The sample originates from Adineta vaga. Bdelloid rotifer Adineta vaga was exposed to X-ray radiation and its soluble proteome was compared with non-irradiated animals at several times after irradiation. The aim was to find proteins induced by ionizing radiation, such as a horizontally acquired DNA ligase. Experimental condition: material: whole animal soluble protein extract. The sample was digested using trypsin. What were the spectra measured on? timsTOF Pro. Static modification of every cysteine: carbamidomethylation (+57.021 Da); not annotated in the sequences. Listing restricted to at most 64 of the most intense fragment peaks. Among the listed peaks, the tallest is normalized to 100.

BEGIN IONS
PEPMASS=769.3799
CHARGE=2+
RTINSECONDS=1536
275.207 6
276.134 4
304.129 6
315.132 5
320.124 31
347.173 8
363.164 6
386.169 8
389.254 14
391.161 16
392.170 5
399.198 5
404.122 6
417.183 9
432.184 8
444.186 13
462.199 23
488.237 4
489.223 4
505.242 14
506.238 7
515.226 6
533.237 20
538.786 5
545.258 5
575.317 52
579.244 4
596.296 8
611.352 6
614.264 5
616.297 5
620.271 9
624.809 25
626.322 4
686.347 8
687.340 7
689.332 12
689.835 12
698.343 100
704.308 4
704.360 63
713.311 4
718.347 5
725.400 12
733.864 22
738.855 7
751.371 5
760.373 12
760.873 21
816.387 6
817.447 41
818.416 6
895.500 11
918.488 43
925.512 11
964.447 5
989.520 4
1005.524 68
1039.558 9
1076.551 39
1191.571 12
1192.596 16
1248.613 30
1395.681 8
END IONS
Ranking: {"AAFGDASTLEGENKK": 0.99}
PTMs: none
Theoretical neutral mass: 1536.7420 Da
Precursor mass error: +2.1 ppm
Matched intensity: 78%
Bonds covered: 12 of 14
Neutral mass: 1536.745 Da
Ions assigned: 698.343 y13++, 1005.524 y9+, 704.360 y6+, 575.317 y5+, 918.488 y8+, 817.447 y7+, 1076.551 y10+, 320.124 internal-FGD, 1248.613 y12+, 624.809 y12++, 462.199 b5+, 733.864 y14++, 760.873 p-NH3++, 533.237 b6+, 391.161 internal-AFGD, 389.254 y3+, 505.242 a6+, 444.186 b5-H2O+, 760.373 p-H2O++, 689.835 y13-NH3++, 689.332 y13-H2O++, 620.271 b7+, 1395.681 y13+, 596.296 y11++, 686.347 y6-H2O+, 347.173 b4+, 687.340 y6-NH3+, 816.387 b9-H2O+, 515.226 b6-H2O+, 275.207 y2+, 538.786 y10++, 616.297 y12-NH3++, 276.134 internal-AFG